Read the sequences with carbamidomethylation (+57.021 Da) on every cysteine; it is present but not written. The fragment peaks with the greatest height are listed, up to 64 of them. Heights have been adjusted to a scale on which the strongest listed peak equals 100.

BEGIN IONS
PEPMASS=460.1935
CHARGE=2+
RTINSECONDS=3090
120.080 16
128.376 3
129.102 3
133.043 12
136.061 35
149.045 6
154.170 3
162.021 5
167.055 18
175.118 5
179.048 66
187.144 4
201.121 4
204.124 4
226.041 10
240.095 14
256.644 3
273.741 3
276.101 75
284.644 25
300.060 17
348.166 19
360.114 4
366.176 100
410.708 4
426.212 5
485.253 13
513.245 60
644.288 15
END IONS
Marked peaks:
b3	366.176
y2	276.101
y1	179.048
b4	513.245
b3-H2O	348.166
F immonium	120.080
b5	644.288
a4	485.253
C(cam) immonium	133.043
a2	201.121
Assignment: DIHFMPC
How sure: 95%
Molecular formula: C40H58N10O11S2
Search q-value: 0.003
Observed mass: 918.372 Da
Specificity: one end was not made by the enzyme

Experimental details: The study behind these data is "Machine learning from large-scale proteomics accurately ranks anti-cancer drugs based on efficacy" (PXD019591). Sample species: Homo sapiens. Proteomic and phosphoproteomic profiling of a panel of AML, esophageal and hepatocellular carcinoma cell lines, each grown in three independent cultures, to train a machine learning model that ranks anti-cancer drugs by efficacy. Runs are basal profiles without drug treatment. The sample: material: cancer cell line. The proteins were cleaved with trypsin. Note that the instrument was Q Exactive Plus.